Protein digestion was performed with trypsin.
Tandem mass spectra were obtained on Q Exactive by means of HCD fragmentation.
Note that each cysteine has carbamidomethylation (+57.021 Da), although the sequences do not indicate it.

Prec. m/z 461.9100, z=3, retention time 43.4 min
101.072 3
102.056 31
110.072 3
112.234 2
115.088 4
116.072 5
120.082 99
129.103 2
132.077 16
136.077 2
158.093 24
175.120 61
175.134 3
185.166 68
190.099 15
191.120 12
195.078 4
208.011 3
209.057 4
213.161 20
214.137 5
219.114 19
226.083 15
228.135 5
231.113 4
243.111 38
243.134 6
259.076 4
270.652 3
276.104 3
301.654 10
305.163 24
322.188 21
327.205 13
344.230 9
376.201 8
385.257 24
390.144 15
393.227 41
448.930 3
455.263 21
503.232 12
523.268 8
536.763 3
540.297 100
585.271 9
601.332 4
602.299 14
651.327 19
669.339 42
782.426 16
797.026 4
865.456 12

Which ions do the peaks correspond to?
y1 +R at 175.120, y2 +F at 322.188, y3 +A at 393.227, y4 +F at 540.297, y4^2+ at 270.652, y5 +E at 669.339, y6 +L at 782.426, b2 +VI at 213.161, b3 +N at 327.205, b4 +Q at 455.263, b5 +M[Oxidation] at 602.299, y1-NH3 at 158.093, y2-NH3 at 305.163, y3-NH3 at 376.201, y4-NH3 at 523.268, y5-H2O at 651.327, y7-CH4SO at 865.456, b5-NH3 at 585.271, a2 at 185.166, FA-CO internal at 191.120, FA internal at 219.114, IN internal at 228.135, NQ internal at 243.111, LE internal at 243.134, QM[Oxidation] internal at 276.104, NQM[Oxidation] internal at 390.144, INQM[Oxidation] internal at 503.232, Q immonium at 101.072, E immonium at 102.056, F immonium at 120.082

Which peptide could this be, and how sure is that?
#1 VINQM[Oxidation]LEFAFR	0.99

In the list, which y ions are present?
y1, y2, y3, y4, y5 and y6.

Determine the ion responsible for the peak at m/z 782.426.
Ion: y6. m/z: 782.426. Corresponds to the last 6 residues (LEFAFR), charge 1+.

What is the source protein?
Transcription initiation factor TFIID subunit 9B (TAF9B, Q9HBM6), residues 35 to 45 (other genes whose proteins hold it: 1).

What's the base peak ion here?
mz=540.297; ion=y4; description=the last 4 residues (FAFR), charge 1+